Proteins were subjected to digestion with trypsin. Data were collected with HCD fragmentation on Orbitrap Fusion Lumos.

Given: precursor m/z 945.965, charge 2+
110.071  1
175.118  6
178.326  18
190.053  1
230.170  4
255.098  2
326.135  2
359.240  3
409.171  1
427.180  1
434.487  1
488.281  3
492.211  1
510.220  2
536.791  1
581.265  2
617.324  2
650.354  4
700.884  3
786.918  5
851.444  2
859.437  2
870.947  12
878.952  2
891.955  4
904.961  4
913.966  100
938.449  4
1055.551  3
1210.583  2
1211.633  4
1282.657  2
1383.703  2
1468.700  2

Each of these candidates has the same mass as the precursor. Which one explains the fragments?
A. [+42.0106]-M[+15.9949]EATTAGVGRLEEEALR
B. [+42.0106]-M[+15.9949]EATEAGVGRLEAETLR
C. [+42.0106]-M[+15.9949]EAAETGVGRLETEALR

Answer: A
Matched b and y fragment ions: 10 for A, 5 for B and 6 for C.

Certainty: near certain, 99%
Fragment matches: 175.118: y1 | 359.240: y3 | 488.281: y4 | 617.324: y5 | 536.791: y9^2 | 650.354: y12^2 | 700.884: y13^2 | 786.918: y15^2 | 851.444: y16^2 | 190.053: b1 | 1055.551: y9-NH3 | 1211.633: y11-NH3 | 1282.657: y12-NH3 | 255.098: b2-CH4SO | 326.135: b3-CH4SO | 427.180: b4-CH4SO | 913.966: precursor-CH4SO^2